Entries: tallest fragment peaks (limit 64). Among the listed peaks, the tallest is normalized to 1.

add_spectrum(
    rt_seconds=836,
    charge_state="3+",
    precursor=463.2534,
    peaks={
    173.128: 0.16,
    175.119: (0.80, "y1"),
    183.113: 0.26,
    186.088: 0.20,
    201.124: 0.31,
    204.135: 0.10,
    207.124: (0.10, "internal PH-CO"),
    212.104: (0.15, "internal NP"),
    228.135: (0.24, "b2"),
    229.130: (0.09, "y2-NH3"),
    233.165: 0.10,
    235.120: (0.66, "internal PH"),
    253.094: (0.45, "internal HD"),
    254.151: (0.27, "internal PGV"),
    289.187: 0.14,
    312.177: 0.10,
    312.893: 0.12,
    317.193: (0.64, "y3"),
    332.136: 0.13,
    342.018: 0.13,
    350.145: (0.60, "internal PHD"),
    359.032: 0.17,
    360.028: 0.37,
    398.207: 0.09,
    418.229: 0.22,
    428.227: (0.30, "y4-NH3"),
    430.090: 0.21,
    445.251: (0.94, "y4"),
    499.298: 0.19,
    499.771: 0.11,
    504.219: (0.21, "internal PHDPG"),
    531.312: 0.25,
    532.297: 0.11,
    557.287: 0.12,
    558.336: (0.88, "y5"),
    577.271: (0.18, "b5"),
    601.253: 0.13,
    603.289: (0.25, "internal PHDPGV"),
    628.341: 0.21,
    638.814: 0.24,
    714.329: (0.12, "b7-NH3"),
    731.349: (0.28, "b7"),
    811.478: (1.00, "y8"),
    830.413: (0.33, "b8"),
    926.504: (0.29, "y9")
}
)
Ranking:
1. INPHDPGVLQAAR (firm)
Molecular formula: C60H98N20O18
Calculated monoisotopic mass: 1386.7368 Da
Bond coverage: 8 of 12
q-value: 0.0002
Measured neutral mass: 1386.738 Da
Residues the ladder does not order: I1-N2, P3-H4, P6-G7

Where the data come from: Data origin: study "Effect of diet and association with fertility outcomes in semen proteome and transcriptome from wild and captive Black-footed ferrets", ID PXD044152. This one is from Mustela nigripes. For digestion, trypsin was used.